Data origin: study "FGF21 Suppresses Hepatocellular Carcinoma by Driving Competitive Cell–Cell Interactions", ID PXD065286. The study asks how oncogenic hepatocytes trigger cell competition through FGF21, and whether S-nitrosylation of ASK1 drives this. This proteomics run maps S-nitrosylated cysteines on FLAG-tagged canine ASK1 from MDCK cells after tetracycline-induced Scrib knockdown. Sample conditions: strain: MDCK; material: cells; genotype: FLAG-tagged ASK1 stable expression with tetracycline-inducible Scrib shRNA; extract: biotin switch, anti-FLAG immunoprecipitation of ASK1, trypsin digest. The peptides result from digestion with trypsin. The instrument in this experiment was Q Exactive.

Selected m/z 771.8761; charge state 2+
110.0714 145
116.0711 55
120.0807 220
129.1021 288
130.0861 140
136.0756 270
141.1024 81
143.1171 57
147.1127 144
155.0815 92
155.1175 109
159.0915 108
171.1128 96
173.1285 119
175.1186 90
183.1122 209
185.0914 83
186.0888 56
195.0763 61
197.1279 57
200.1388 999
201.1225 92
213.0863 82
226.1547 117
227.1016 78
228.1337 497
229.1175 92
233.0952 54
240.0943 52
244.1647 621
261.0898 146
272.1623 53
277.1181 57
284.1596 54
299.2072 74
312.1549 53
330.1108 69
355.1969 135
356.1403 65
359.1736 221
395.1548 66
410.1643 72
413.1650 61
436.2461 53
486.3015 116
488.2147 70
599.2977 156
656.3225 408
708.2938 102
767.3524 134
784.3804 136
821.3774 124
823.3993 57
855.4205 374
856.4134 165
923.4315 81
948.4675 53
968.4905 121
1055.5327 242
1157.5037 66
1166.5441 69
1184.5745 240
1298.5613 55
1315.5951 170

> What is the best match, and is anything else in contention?
NLMESLAQGPEEPK 99%

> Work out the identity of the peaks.
y1-H2O	129.1021
y1-NH3	130.0861
y1	147.1127
internal-GP	155.0815
internal-SL-CO	173.1285
internal-SL-H2O	183.1122
a2	200.1388
internal-SL	201.1225
y2-H2O	226.1547
internal-PE	227.1016
b2	228.1337
internal-ME-CO	233.0952
y2	244.1647
internal-ME	261.0898
y3-H2O	355.1969
b3	359.1736
internal-GPEE	413.1650
b4	488.2147
y5	599.2977
y6	656.3225
y7-NH3	767.3524
y7	784.3804
y8	855.4205
y10	1055.5327
y11	1184.5745

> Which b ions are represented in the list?
b2, b3 and b4.

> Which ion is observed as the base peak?
The ion a2 gives the peak at m/z 200.1388; it corresponds to the first 2 residues (NL), charge 1+, minus CO.

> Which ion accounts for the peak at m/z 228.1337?
Peak at m/z 228.1337, assigned b2: the first 2 residues (NL), charge 1+.